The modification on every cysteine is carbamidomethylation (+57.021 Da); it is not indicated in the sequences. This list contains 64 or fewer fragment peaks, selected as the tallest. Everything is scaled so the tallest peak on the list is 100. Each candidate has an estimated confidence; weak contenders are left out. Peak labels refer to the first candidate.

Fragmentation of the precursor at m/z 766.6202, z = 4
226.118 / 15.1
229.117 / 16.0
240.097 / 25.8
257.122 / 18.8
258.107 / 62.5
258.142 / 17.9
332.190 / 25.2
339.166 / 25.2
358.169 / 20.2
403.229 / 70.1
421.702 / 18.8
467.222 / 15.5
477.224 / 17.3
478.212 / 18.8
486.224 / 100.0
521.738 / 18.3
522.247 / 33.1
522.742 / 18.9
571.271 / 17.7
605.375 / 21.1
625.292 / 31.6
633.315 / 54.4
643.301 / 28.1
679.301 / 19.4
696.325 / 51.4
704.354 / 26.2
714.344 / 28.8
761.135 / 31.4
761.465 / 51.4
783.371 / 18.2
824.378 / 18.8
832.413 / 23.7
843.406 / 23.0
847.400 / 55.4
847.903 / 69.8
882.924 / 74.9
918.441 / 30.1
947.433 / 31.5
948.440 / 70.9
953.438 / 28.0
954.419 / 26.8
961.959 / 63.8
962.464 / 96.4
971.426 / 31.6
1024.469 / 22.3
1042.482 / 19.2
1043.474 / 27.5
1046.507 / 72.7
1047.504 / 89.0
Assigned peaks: no assignments
Leading candidate: unassigned

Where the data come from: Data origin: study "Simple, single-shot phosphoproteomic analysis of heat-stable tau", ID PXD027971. Organisms in this study: Macaca mulatta and Rattus norvegicus. The peptides come from proteins digested with trypsin. The instrument used was Q Exactive.